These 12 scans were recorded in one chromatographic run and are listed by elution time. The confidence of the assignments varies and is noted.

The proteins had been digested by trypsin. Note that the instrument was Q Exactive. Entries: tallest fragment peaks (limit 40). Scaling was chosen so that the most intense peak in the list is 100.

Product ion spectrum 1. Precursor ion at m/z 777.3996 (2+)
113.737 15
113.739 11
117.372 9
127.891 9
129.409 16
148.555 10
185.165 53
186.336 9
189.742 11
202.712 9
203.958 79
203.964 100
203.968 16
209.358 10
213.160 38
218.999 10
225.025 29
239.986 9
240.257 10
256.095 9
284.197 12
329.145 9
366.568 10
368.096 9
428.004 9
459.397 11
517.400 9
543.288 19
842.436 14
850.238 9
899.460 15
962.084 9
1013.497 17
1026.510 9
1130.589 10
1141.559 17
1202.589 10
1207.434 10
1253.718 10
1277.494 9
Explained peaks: a2 185.165, b2 213.160, y5 543.288, y12 1141.559, y10 1013.497, y9 899.460, y8 842.436, b3 284.197, internal AEGA 329.145
Interpretation: VIAEGANGPTTPAAER (high)
Explained intensity: 28%; Neutral mass: 1552.785 Da; Order not fixed by the main ion series: V1-I2, G5-A6, P9-T11, P12-R16

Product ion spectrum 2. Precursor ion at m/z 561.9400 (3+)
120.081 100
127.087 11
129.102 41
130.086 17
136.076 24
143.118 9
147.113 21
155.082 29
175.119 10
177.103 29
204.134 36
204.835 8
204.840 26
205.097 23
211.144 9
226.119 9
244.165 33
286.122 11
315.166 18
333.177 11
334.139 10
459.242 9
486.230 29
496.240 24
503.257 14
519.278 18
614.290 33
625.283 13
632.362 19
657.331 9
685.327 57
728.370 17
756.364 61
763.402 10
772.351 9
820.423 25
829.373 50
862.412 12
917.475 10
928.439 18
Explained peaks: F immonium 120.081, b7 756.364, b6 685.327, y7 829.373, y1-H2O 129.102, y2 204.134, b5 614.290, b3-H2O++ 177.103, b4 486.230, Y immonium 136.076, y4 496.240, internal GF 205.097, y1 147.113, y8 928.439, y3-H2O 315.166, y1-NH3 130.086, a7 728.370, y5 625.283, y3 333.177, internal GFE 334.139, y6 772.351, a6 657.331
Interpretation: DRVDQAAVGFEYEGK (very high)
Explained intensity: 70%; Neutral mass: 1682.798 Da; Order not fixed by the main ion series: D1-D4

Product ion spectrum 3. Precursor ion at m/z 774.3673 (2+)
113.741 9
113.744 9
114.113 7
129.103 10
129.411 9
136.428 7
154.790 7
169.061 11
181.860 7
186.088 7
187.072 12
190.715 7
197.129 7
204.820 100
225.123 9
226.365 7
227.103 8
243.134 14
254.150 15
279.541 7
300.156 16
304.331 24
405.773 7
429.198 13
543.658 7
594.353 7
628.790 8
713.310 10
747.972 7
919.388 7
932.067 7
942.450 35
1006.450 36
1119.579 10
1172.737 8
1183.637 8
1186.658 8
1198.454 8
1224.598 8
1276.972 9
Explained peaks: y9 1006.450, y9-CH4SO 942.450, b3 300.156, b4 429.198, b2 187.072, b2-H2O 169.061, y1-H2O 129.103
Interpretation: EGIELPENAVSDM(+15.99)K (high)
Explained intensity: 26%; Neutral mass: 1546.720 Da; Order not fixed by the main ion series: E1-G2, P6-K14

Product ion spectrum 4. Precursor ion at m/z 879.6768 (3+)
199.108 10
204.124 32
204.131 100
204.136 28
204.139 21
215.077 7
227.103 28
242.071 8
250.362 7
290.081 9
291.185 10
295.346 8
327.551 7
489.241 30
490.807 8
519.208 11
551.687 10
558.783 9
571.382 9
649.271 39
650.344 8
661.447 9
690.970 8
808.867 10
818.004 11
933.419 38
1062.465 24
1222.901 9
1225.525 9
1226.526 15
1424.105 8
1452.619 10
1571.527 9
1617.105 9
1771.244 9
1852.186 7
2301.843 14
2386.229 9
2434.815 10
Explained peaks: y6 649.271, y9 933.419, y5 489.241, y10 1062.465, internal PEYE 519.208, y11 1225.525
Interpretation: LC(+57.02)EC(+57.02)NDFSC(+57.02)PEYEGNLC(+57.02)GGAER (low)
Neutral mass: 2636.009 Da

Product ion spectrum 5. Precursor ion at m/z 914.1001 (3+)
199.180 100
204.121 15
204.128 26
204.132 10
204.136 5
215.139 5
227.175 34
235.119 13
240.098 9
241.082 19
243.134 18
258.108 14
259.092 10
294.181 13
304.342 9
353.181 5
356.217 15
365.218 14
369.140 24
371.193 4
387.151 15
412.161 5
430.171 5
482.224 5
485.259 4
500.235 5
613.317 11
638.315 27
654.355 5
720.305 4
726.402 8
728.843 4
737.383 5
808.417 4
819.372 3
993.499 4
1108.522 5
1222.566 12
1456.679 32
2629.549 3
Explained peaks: a2 199.180, b2 227.175, y14 1456.679, y6 638.315, internal EEQ-H2O 369.140, internal EE-H2O 241.082, internal IE 243.134, b3 356.217, internal EEQ 387.151, internal EQ 258.108, y3 365.218, y2 294.181, internal PH 235.119, y12 1222.566, b5 613.317, internal EE 259.092, internal EQ-H2O 240.098, b6 726.402, internal EQL-H2O 353.181, y7 737.383, internal IEEQ 500.235, y11 1108.522, internal QWD 430.171, internal IE-CO 215.139, y8 808.417, b4 485.259, y14++ 728.843, internal EQL 371.193, y10 993.499
Interpretation: LIEEQLEQWDPHNDANAVGTDAFK (very high)
Explained intensity: 83%; Neutral mass: 2739.278 Da; Order not fixed by the main ion series: E7-D10, P11-H12, A15-N16, G19-D21, F23-K24

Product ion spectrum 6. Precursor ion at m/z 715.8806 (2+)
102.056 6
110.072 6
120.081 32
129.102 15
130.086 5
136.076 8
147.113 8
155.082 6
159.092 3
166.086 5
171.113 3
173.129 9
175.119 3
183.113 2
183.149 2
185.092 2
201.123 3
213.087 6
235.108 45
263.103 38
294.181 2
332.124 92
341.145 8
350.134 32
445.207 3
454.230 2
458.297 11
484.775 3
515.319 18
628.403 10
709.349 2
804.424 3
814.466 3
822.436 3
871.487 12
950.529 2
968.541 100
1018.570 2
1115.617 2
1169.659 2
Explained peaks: y10 968.541, b3-H2O 332.124, a2 235.108, b2 263.103, F immonium 120.081, b3 350.134, y5 515.319, y1-H2O 129.102, y9 871.487, y4 458.297, y6 628.403, internal SI-CO 173.129, internal PGGE 341.145, y1 147.113, internal PG 155.082, E immonium 102.056, y1-NH3 130.086, internal SI 201.123, y10++ 484.775, y8 814.466, b4-H2O 445.207, internal LG 171.113, y10-H2O 950.529, internal PGGEL 454.230, internal SI-H2O 183.113
Interpretation: DFSIPGGELGPTLK (very high)
Explained intensity: 90%; Neutral mass: 1429.747 Da; Order not fixed by the main ion series: D1-F2, G7-E8, P11-L13

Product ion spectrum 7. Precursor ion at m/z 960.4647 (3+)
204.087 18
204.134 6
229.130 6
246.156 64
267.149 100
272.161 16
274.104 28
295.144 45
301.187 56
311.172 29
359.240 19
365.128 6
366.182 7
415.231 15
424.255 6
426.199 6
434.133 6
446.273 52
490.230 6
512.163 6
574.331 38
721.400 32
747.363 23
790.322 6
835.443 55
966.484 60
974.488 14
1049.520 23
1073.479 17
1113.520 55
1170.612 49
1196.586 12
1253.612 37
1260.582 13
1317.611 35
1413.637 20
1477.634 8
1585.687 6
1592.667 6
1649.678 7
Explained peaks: a2 267.149, y3 301.187, y12 1170.612, b2 295.144, internal PVN 311.172, y8 747.363, y4 415.231, y10 974.488, b3 366.182, internal QVPV 424.255, y2 204.134
Interpretation: FFADGVSQGSYHWQVPVNISSSANPGK (high)
Explained intensity: 34%; Neutral mass: 2878.372 Da; Order not fixed by the main ion series: D4-V15, P16-V17, N18-I19, S20-A23, G26-K27

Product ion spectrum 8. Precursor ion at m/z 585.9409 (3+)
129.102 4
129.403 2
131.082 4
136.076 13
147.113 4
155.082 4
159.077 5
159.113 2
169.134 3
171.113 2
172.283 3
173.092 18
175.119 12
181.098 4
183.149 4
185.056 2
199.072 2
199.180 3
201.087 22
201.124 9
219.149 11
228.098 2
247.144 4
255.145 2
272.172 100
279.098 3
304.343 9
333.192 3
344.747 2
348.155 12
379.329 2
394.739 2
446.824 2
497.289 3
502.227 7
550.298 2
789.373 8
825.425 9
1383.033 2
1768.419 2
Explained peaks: y2 272.172, b2 201.087, a2 173.092, Y immonium 136.076, y1 175.119, b3 348.155, internal FV-CO 219.149, internal SL 201.124, y7 789.373, y4 502.227, internal FV 247.144, internal YD 279.098, y2-NH3 255.145
Interpretation: AEFVYDIESSLDDPR (high)
Explained intensity: 72%; Neutral mass: 1754.801 Da; Order not fixed by the main ion series: A1-E2, V4-E8, S9-L11

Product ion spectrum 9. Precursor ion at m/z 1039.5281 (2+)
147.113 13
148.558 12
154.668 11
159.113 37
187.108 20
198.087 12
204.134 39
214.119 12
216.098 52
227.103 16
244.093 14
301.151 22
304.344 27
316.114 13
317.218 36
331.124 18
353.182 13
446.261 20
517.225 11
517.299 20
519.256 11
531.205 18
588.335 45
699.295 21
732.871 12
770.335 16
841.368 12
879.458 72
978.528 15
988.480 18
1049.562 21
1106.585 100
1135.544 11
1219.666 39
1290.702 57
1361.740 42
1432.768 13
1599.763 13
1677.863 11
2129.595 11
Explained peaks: y11 1106.585, y8 879.458, y13 1290.702, internal NT 216.098, y6 588.335, y14 1361.740, y12 1219.666, y2 204.134, a2 159.113, y3 317.218, b3 301.151, b7-H2O 699.295, y10 1049.562, y5 517.299, b2 187.108, y4 446.261, internal NTD 331.124, b8-H2O 770.335, y9 978.528, y15 1432.768, y1 147.113, internal DEA 316.114, internal VN 214.119, b9-H2O 841.368, internal NT-H2O 198.087, b5 517.225
Interpretation: SVNTDEAAALGAVYQAAELGK (very high)
Explained intensity: 80%; Neutral mass: 2077.042 Da; Order not fixed by the main ion series: S1-V2, T4-D5, Y14-Q15

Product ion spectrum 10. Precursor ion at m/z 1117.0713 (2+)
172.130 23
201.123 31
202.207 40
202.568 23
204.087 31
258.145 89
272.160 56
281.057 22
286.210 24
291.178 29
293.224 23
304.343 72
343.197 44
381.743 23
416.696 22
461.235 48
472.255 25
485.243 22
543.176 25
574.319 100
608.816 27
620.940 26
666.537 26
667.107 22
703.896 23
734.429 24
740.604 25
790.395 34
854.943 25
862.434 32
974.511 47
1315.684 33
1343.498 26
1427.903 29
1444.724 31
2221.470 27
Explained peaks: y5 574.319, b3 258.145, internal SLA 272.160, y4 461.235, y9 974.511, y7 790.395, y13 1315.684, y14 1444.724
Interpretation: AVSLAFAEEGANVLATDINAEK (high)
Explained intensity: 36%; Neutral mass: 2232.128 Da; Order not fixed by the main ion series: A1-S3, L4-E8, G10-V13, L14-A15, T16-D17, N19-K22

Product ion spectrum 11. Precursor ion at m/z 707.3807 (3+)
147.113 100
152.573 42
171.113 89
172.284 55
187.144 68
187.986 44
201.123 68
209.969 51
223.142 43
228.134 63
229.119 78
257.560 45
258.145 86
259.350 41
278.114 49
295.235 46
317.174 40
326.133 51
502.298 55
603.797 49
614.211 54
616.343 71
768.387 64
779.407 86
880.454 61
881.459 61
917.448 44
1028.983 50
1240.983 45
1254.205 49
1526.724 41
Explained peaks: y1 147.113, b2 171.113, y6 779.407, y2-NH3 258.145, internal LD 229.119, y5 616.343, internal LD-CO 201.123, b9-H2O 768.387, b3 228.134, y7 iso1 881.459, y7 880.454, y4 502.298, internal YN 278.114
Interpretation: GLGTASGLEILDLTYNNLQK (high)
Explained intensity: 52%; Neutral mass: 2119.120 Da; Order not fixed by the main ion series: G1-L2, T4-L13, N17-Q19

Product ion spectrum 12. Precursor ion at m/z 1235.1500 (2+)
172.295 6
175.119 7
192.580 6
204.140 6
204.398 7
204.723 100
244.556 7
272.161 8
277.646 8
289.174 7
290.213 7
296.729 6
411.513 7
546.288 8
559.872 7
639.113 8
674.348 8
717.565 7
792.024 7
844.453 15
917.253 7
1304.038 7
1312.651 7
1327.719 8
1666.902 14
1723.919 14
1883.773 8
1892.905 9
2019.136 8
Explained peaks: y7 844.453, y14 1666.902, y15 1723.919, y4 546.288, y5 674.348, y11 1327.719, b3 272.161, y1 175.119
Interpretation: SIALTMEGPLEEQLLAVQELER (high)
Explained intensity: 25%; Neutral mass: 2468.285 Da; Order not fixed by the main ion series: S1-A3, L4-E7, P9-E11, E12-L15, A16-V17, E19-E21